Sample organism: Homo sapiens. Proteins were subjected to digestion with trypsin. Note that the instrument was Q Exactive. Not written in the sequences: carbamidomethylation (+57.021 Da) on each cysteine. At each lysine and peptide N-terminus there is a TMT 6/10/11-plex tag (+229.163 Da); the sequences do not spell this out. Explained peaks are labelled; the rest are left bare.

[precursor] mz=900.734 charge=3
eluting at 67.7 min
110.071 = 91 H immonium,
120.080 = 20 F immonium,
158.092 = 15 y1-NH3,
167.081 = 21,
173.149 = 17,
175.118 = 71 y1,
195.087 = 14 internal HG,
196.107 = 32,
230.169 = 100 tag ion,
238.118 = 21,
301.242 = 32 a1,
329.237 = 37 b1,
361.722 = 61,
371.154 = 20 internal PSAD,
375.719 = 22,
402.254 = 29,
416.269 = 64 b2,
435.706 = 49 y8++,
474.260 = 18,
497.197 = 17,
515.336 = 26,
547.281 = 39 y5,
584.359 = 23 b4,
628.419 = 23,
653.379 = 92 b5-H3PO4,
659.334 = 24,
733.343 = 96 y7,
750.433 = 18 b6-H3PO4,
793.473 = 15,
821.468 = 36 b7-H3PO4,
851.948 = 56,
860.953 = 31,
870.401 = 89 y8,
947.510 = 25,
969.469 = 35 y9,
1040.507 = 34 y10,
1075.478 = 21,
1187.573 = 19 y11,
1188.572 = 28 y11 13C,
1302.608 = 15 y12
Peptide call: VSPAS(ph)PAGS(ph)PSADFAVHGESLGDR (80%); else VSPAS(ph)PAGSPS(ph)ADFAVHGESLGDR (20%)
The fragments leave the site open.
Source protein: Endosome-associated-trafficking regulator 1 (ENTR1, Q96C92)
Residues: 239-262